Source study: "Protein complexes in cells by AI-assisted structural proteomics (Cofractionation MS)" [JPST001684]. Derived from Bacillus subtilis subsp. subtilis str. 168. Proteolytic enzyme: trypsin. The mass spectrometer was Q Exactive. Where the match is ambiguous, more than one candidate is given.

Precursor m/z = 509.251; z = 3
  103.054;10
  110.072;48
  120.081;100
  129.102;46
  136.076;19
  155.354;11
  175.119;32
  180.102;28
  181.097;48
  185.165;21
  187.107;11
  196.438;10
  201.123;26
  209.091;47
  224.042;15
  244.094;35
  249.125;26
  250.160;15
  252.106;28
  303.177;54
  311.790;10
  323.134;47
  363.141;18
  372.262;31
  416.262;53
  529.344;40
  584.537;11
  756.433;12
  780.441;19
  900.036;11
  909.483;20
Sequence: EPNEFEGGHILGAR
Conf.: probable
Chemical formula: C66H100N20O22 | Calculated monoisotopic mass: 1524.7321 Da | Share of listed intensity explained: 55% | Backbone bonds with an ion: 6 of 13 | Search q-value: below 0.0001 | Protein: Uncharacterized protein YqhL (yqhL, P54510) | Protein positions: 50-63
Peak assignments: H immonium (110.072); F immonium (120.081); y1 (175.119); b2-H2O (209.091); NE internal (244.094); y3 (303.177); b3-H2O (323.134); y4 (416.262); y5 (529.344); y8 (780.441); y9 (909.483)